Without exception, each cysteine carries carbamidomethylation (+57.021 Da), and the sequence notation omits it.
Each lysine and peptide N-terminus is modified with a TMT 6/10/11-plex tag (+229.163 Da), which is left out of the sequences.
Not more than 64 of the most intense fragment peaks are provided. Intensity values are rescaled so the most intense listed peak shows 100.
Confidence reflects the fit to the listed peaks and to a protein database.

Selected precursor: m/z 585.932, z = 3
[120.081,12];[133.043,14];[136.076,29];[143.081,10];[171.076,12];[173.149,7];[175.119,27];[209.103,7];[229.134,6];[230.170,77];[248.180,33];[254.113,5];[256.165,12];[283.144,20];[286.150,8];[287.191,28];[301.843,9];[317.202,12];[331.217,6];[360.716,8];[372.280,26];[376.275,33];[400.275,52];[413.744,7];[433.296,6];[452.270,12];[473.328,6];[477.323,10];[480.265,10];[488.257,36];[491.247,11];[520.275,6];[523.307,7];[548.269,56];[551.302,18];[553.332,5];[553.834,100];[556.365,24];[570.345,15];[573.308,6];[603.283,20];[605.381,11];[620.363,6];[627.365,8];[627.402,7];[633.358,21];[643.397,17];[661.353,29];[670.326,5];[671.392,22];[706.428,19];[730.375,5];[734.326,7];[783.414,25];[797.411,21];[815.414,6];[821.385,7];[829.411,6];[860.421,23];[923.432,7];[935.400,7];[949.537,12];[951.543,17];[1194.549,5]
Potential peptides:
- TCGLCSNMDGQQR - near certain, 99%
PTMs: only the fixed ones
Molecular formula: C64[13C]4H115N22[15N]O25S3
Explained intensity: 30%
Bond coverage: 9 of 12
Precursor neutral mass: 1754.774 Da
Stretches of unproven order: S6-N7, G10-Q12
Fragment matches:
| m/z | ion |
|---|---|
| 133.043 | C(cam) immonium |
| 175.119 | y1 |
| 230.170 | tag ion |
| 286.150 | y2-17 |
| 331.217 | b1 |
| 488.257 | y4 |
| 491.247 | b2 |
| 520.275 | a3 |
| 548.269 | b3 |
| 603.283 | y5 |
| 633.358 | a4 |
| 661.353 | b4 |
| 734.326 | y6 |
| 821.385 | b5 |
| 935.400 | y8 |

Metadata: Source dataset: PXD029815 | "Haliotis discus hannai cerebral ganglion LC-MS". The material is from Haliotis discus hannai. The sample: run type: fraction series; material: cerebral ganglion; time of day: 00:00 (group D) and 12:00 (group L) mixed in TMT set. The protein sample was treated with trypsin for digestion. Spectra were acquired by HCD fragmentation; the instrument was LTQ FT.